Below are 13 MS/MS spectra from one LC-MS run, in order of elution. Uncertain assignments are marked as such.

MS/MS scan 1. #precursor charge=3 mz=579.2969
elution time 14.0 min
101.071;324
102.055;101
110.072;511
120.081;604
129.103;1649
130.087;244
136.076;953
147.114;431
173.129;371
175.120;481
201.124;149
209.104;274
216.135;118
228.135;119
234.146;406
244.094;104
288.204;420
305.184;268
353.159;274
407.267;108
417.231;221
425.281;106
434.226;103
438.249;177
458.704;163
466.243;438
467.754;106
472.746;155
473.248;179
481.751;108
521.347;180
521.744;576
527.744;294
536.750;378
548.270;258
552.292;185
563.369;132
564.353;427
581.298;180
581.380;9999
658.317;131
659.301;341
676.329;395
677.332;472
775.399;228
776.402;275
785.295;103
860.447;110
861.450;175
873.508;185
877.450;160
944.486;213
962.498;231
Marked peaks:
147.114 → y1
234.146 → y2
305.184 → y3
434.226 → y4
548.270 → y5
676.329 → y6
775.399 → y7
860.447 → b8
129.103 → y1-H2O
130.087 → y1-NH3
216.135 → y2-H2O
209.104 → y4-NH3(2+)
658.317 → y6-H2O
659.301 → y6-NH3
101.071 → imm. Q
102.055 → imm. E
110.072 → imm. H
120.081 → imm. F
136.076 → imm. Y
Best match: VKAHYGGFTVQNEASK
Probability: 99%
Could also be: none found
Protein match: Fibrinogen beta chain (Fgb, Q8K0E8)

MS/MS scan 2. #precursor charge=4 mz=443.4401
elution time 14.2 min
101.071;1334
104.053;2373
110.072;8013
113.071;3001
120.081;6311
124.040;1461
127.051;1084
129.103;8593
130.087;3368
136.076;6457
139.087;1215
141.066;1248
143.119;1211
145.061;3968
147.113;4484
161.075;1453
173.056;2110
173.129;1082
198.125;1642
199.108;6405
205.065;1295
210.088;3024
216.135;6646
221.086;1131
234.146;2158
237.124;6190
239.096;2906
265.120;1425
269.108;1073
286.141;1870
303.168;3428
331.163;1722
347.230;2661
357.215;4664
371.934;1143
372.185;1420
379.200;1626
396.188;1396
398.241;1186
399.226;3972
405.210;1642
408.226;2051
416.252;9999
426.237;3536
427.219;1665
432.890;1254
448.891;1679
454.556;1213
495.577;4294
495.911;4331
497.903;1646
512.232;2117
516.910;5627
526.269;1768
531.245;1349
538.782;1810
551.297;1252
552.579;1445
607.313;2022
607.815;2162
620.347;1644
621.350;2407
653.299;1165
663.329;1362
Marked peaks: none made
Best match: not identified

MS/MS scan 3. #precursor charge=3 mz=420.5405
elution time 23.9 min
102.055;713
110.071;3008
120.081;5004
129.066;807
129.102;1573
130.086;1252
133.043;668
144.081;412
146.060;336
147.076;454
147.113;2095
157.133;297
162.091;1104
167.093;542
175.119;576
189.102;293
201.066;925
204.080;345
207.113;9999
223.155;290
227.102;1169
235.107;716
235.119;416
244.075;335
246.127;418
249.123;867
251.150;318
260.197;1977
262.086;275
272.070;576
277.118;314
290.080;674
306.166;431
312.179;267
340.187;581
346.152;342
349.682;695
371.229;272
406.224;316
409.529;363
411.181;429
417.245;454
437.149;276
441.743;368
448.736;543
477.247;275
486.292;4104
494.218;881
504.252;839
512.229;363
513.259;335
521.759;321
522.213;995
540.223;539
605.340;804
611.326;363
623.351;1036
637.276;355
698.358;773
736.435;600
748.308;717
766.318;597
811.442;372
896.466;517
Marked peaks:
147.113 → y1
260.197 → y2
486.292 → y4
623.351 → y5
312.179 → y5(2+)
736.435 → y6
896.466 → y7
448.736 → y7(2+)
513.259 → y8(2+)
235.107 → b2
129.102 → y1-H2O
130.086 → y1-NH3
371.229 → y3-H2O
605.340 → y5-H2O
504.252 → y8-H2O(2+)
207.113 → a2
223.155 → int. LH-CO
227.102 → int. PE
235.119 → int. HP
249.123 → int. FE-CO
251.150 → int. LH
262.086 → int. EC(cam)-CO
272.070 → int. EC(cam)-H2O
277.118 → int. FE
290.080 → int. EC(cam)
340.187 → int. PEI
411.181 → int. C(cam)LH
437.149 → int. FEC(cam)
477.247 → int. LHPE
540.223 → int. EC(cam)LH
102.055 → imm. E
110.071 → imm. H
120.081 → imm. F
133.043 → imm. C(cam)
Best match: SFEC(cam)LHPEIK
Probability: 99%
Could also be: none found
Protein match: Complement factor I (Cfi, Q61129)

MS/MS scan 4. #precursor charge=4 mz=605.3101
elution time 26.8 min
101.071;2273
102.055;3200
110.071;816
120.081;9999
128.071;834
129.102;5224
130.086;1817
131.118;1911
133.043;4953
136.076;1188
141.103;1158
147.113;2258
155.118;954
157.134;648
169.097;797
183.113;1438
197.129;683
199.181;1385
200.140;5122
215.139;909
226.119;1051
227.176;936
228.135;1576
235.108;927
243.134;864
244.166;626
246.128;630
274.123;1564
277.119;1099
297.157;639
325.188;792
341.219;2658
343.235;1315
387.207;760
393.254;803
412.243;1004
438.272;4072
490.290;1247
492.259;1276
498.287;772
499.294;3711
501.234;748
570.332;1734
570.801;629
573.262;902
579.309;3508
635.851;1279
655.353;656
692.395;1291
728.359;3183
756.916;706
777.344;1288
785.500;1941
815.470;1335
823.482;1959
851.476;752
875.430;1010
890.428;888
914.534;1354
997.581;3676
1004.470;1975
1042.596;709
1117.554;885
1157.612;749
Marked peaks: none made
Best match: not identified

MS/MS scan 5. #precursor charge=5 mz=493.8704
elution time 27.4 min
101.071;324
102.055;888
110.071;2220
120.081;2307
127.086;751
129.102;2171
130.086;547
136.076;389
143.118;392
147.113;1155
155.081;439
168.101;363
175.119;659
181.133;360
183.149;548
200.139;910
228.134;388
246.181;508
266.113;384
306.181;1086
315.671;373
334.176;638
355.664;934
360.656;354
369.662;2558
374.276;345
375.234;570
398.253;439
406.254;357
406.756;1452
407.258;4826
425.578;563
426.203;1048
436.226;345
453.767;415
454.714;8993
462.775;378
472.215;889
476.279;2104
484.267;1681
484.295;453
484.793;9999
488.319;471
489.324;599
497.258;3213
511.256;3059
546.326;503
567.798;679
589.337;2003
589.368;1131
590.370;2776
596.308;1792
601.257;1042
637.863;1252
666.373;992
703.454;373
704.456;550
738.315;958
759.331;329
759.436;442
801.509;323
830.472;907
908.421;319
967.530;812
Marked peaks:
147.113 → y1
246.181 → y2
374.276 → y3
546.326 → y5
759.436 → y7
830.472 → y8
967.530 → y9
484.267 → y9(2+)
589.337 → y11(2+)
637.863 → y12(2+)
425.578 → y12(3+)
666.373 → y13(2+)
472.215 → b4
601.257 → b5
738.315 → b6
369.662 → b6(2+)
426.203 → b7(2+)
908.421 → b8
454.714 → b8(2+)
511.256 → b9(2+)
567.798 → b10(2+)
596.308 → b11(2+)
129.102 → y1-H2O
130.086 → y1-NH3
360.656 → b6-H2O(2+)
127.086 → int. GP-CO
155.081 → int. GP
102.055 → imm. E
110.071 → imm. H
Best match: RAEDEHLGILGPPIHANVGDKVK
Probability: 99%
Could also be: none found
Protein match: Ceruloplasmin (Cp, Q61147)

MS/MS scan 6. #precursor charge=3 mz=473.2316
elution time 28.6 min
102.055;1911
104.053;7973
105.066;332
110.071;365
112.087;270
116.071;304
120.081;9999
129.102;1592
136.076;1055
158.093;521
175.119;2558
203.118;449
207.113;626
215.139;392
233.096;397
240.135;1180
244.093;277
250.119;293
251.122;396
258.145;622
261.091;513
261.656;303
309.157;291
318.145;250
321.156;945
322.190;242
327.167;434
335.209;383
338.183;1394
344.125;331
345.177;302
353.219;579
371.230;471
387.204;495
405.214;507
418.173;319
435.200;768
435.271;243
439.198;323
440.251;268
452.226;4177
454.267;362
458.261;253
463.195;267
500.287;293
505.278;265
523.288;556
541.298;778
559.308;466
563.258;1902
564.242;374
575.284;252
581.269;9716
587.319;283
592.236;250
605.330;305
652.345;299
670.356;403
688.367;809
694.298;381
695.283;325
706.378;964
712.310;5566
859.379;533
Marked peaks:
175.119 → y1
338.183 → y2
452.226 → y3
581.269 → y4
712.310 → y5
859.379 → y6
258.145 → b2
371.230 → b3
559.308 → b5
706.378 → b6
158.093 → y1-NH3
321.156 → y2-NH3
435.200 → y3-NH3
563.258 → y4-H2O
564.242 → y4-NH3
694.298 → y5-H2O
695.283 → y5-NH3
240.135 → b2-H2O
353.219 → b3-H2O
454.267 → b4-H2O
541.298 → b5-H2O
688.367 → b6-H2O
345.177 → b6-NH3(2+)
102.055 → a1
215.139 → int. IT
233.096 → int. ME-CO
244.093 → int. EN
261.091 → int. ME
104.053 → imm. M
112.087 → imm. R-NH3
120.081 → imm. F
136.076 → imm. Y
Best match: EKITSFMENYR
Probability: 99%
Could also be: none found
Protein match: Apolipoprotein B-100 (Apob, E9Q414)

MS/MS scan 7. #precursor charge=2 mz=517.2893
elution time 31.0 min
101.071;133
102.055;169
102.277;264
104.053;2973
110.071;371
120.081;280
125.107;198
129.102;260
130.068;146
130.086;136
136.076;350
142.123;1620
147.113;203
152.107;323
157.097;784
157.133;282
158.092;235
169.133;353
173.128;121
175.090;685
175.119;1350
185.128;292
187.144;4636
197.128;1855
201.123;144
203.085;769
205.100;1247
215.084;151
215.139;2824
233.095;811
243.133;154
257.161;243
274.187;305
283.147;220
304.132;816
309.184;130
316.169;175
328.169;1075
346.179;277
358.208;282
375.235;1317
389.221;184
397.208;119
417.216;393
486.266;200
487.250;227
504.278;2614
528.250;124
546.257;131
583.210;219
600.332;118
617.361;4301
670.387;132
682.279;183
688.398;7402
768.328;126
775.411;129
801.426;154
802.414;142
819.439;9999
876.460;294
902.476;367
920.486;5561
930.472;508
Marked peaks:
175.119 → y1
274.187 → y2
375.235 → y3
504.278 → y4
617.361 → y5
309.184 → y5(2+)
688.398 → y6
819.439 → y7
920.486 → y8
215.139 → b2
346.179 → b3
417.216 → b4
158.092 → y1-NH3
257.161 → y2-NH3
358.208 → y3-NH3
486.266 → y4-H2O
487.250 → y4-NH3
600.332 → y5-NH3
670.387 → y6-H2O
801.426 → y7-H2O
802.414 → y7-NH3
902.476 → y8-H2O
197.128 → b2-H2O
328.169 → b3-H2O
187.144 → a2
389.221 → a4
157.133 → int. AI-CO
173.128 → int. TV-CO
175.090 → int. MA-CO
185.128 → int. AI
201.123 → int. TV
203.085 → int. MA
205.100 → int. TM-CO
215.084 → int. TM-H2O
233.095 → int. TM
243.133 → int. IE
304.132 → int. TMA
316.169 → int. MAI
102.055 → imm. E
104.053 → imm. M
Best match: ITMAIETVR
Probability: 99%
Could also be: none found
Protein match: Transcobalamin-2 (Tcn2, O88968)

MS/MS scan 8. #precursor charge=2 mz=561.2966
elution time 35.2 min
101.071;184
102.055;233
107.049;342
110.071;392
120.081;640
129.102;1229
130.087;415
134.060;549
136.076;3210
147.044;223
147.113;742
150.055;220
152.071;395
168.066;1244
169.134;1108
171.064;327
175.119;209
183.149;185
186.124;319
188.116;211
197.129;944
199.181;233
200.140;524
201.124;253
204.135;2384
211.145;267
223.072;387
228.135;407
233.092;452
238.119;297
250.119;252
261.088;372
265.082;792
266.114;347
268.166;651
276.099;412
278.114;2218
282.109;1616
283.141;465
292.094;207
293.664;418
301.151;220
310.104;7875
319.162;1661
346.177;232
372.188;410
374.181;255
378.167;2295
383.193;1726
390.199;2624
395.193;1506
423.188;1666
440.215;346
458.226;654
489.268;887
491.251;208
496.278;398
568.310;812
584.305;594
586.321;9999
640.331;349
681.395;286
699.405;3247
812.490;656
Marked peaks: none made
Best match: no peptide assigned

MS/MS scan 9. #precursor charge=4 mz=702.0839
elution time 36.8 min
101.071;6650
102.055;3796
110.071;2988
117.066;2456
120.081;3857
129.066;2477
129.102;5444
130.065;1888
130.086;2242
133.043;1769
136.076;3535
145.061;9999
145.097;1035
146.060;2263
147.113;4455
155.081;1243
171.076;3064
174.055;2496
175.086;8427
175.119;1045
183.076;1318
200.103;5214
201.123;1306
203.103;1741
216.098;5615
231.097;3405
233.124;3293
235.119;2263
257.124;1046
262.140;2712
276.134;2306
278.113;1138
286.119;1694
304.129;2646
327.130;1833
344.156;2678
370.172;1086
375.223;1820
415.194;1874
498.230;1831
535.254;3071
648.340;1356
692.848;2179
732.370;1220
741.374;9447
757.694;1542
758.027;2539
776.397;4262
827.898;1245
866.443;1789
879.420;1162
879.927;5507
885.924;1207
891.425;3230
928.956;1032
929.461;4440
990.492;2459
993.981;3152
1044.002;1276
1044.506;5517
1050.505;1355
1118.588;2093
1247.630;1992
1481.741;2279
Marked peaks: none made
Best match: no reliable match

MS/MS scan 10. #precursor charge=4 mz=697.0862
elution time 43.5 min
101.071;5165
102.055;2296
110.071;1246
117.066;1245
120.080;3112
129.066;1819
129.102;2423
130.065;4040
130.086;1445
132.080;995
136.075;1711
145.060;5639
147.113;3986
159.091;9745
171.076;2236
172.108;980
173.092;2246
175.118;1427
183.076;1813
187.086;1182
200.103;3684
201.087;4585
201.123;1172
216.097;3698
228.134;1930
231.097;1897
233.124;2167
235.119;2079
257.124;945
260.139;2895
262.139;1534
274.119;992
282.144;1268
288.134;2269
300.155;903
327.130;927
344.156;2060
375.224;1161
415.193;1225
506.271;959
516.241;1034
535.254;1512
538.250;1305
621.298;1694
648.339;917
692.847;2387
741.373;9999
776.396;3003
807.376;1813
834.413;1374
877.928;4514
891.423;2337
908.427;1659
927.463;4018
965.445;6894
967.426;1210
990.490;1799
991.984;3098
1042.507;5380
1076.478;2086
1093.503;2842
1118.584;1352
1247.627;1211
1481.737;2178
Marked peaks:
147.113 → y1
262.139 → y2
375.224 → y3
535.254 → y4
648.339 → y5
776.396 → y7
891.423 → y8
990.490 → y9
1118.584 → y10
1247.627 → y11
692.847 → y12(2+)
1481.737 → y13
741.373 → y13(2+)
834.413 → y14(2+)
877.928 → y15(2+)
927.463 → y16(2+)
991.984 → y17(2+)
1042.507 → y18(2+)
145.060 → b2
216.097 → b3
344.156 → b4
415.193 → b5
516.241 → b6
129.102 → y1-H2O
130.086 → y1-NH3
327.130 → b4-NH3
117.066 → a2
129.066 → int. GA
172.108 → int. AQ-CO
173.092 → int. AT
200.103 → int. AQ
231.097 → int. TE
235.119 → int. PH
257.124 → int. GAQ
260.139 → int. TW-CO
274.119 → int. SW
288.134 → int. TW
101.071 → imm. Q
102.055 → imm. E
110.071 → imm. H
159.091 → imm. W
Best match: SGAQATWTEVSWPHEKVDGALC(cam)LDK
Probability: 99%
Could also be: none found
Protein match: Hemopexin (Hpx, Q91X72)

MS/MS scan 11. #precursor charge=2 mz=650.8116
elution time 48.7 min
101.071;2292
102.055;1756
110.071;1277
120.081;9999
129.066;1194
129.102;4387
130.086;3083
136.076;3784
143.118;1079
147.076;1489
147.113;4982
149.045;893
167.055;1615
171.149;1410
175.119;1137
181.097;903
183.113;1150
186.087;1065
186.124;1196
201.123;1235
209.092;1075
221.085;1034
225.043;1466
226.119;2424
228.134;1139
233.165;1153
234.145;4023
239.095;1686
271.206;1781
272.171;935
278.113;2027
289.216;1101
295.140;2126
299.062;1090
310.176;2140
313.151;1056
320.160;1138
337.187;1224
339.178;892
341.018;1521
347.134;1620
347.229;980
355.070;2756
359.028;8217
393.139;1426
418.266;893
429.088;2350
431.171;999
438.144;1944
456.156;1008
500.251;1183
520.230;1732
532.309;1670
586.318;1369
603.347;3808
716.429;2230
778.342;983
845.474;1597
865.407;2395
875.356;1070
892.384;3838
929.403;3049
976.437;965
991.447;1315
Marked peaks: none made
Best match: unassigned

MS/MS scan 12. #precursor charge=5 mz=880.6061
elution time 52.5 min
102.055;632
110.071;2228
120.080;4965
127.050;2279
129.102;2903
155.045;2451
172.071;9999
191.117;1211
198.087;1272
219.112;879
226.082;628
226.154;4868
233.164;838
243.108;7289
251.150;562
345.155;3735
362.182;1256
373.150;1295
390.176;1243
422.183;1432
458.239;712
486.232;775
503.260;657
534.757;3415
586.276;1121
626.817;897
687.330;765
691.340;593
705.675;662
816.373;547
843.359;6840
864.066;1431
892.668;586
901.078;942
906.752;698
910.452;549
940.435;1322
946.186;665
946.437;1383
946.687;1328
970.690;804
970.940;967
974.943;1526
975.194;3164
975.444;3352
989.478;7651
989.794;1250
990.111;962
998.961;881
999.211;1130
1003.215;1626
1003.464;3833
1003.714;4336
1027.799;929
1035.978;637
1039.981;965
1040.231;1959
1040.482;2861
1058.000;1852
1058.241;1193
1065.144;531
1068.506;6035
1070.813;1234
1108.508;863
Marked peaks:
586.276 → y5
843.359 → y7
422.183 → y7(2+)
486.232 → y8(2+)
1068.506 → y9
534.757 → y9(2+)
626.817 → y11(2+)
691.340 → y12(2+)
989.478 → y18(2+)
1058.000 → y19(2+)
705.675 → y19(3+)
864.066 → y23(3+)
906.752 → y24(3+)
940.435 → y25(3+)
1027.799 → y27(3+)
1070.813 → y28(3+)
1108.508 → y29(3+)
172.071 → b2
243.108 → b3
390.176 → b4
503.260 → b5
155.045 → b2-NH3
226.082 → b3-NH3
373.150 → b4-NH3
362.182 → a4
191.117 → int. AF-CO
219.112 → int. AF
226.154 → int. PK
251.150 → int. LH
102.055 → imm. E
110.071 → imm. H
120.080 → imm. F
Best match: GNAFLDTDNKIEDFTQSC(cam)DLHPGDDLVEALPKPC(cam)PGC(cam)PR
Probability: 90%
Could also be: none found
Protein match: HMW kininogen-II (Kng2, Q6S9I3)

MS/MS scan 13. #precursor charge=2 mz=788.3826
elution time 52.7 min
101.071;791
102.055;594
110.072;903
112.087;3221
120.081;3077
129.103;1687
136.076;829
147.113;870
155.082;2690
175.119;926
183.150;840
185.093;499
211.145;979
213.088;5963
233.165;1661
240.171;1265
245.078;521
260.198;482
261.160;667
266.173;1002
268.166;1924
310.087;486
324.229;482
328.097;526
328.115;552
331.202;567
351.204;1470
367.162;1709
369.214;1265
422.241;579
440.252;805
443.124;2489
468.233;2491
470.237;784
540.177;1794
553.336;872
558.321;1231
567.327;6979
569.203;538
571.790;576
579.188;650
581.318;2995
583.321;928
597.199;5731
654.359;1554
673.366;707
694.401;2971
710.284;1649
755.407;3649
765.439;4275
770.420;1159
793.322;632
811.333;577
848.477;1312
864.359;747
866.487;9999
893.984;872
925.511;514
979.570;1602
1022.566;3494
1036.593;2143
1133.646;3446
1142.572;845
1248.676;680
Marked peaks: none made
Best match: none found

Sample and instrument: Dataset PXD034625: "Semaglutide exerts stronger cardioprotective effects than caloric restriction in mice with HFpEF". Sample: Mus musculus. Aged female mice were fed a high-fat diet with angiotensin II infusion to model HFpEF, then treated with semaglutide, vehicle or pair feeding, and compared with chow controls. Left ventricle and plasma proteomes were measured. Sample conditions: material: blood plasma. Proteins were digested with trypsin. The fragmentation method was HCD.